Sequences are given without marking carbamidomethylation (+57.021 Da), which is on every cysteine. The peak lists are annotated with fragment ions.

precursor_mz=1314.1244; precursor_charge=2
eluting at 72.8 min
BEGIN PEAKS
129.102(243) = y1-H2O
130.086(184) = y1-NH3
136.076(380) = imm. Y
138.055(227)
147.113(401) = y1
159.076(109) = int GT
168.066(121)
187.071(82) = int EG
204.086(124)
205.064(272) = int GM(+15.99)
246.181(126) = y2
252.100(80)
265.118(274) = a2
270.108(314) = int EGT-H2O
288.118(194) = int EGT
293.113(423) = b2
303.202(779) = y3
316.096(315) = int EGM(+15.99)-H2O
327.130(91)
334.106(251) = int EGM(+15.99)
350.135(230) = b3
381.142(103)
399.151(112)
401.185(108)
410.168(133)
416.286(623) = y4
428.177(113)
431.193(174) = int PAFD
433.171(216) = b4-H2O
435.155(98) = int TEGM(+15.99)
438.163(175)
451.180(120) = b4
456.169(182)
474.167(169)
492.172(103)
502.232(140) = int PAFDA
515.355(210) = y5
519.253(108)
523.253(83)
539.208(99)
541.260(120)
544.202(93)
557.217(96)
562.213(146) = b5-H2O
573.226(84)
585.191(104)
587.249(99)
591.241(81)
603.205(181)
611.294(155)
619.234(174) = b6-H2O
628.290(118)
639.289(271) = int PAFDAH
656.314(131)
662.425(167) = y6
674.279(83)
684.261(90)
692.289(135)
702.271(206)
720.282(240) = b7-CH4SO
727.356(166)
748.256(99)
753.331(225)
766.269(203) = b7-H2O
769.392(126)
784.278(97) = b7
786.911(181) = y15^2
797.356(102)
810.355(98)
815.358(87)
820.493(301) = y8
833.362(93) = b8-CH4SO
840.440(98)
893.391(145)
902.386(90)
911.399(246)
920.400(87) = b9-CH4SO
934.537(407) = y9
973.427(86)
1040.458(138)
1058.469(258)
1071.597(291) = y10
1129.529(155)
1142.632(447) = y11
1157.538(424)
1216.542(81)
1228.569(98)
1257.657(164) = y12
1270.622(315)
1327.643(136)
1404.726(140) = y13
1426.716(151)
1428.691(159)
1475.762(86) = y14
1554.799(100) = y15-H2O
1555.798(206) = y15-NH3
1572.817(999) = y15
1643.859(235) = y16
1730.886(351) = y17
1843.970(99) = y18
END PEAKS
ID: YEGTEGM(+15.99)ISAPAFDAHNGTFVIGVK
Confidence in the match: very strong
Formula: C117H175N29O38S | Theoretical neutral mass: 2626.2374 Da | Intensity explained: 61% | Bond coverage: 20 of 24 | Species: Treponema denticola | Precursor neutral mass: 2626.234 Da | Order not fixed by the main ion series: Y1-E2, E5-M7, G18-T19

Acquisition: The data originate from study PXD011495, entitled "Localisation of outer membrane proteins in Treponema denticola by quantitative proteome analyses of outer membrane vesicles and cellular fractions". The origin of the sample is Treponema denticola ATCC 35405. Sample details: strain: ATCC 35405. Protease: trypsin. Recorded on Q Exactive.